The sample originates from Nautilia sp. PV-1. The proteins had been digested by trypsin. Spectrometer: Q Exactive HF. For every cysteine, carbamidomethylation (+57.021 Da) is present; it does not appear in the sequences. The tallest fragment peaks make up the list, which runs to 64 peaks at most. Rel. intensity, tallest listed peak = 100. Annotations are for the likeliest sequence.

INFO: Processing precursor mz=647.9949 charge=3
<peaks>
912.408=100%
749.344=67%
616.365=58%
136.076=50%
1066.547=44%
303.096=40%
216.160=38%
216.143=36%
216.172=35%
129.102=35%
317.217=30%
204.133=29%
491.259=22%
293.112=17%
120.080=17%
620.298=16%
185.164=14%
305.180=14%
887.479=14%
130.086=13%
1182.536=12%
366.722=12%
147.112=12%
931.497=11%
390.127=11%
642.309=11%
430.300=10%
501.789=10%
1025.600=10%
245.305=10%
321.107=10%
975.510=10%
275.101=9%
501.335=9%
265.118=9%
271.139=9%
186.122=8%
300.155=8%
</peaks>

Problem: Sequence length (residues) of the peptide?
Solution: It has 16 residues.

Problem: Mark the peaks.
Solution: y1 +K at 147.11, y3 +GT at 305.18, y4 +W at 491.26, y5 +E at 620.30, y6 +E at 749.34, y7 +Y at 912.41, y10 +GNV at 1182.54, b2^2+ +KK at 129.10, b3^2+ +N at 186.12, b8 at 931.50, y1-17 at 130.09, int(YE-28) at 265.12, int(GNV) at 271.14, int(YE-18) at 275.10, int(YE) at 293.11, imm(F) at 120.08, imm(Y) at 136.08

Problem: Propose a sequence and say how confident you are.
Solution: KKNEFIGNVYEEWGTK (0.99)